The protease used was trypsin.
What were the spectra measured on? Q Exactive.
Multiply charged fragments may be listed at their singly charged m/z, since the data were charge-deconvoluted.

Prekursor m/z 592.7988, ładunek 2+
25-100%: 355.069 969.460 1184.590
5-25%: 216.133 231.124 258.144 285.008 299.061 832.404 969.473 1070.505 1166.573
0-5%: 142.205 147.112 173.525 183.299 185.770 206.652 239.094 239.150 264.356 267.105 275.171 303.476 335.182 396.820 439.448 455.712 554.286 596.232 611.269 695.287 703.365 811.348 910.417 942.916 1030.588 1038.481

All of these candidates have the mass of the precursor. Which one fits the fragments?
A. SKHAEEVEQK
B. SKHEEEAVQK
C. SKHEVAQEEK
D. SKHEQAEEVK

B = SKHEEEAVQK.

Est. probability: 99%
Interpreted peaks: p at 1184.590 | y8 at 969.460 | y7 at 832.404 | y2-17 at 258.144 | b2 at 216.133 | y6 at 703.365 | b8 at 910.417 | b7 at 811.348 | b3-18 at 335.182 | b9 at 1038.481 | y1 at 147.112 | b5 at 611.269 | y2 at 275.171 | b8^2 at 455.712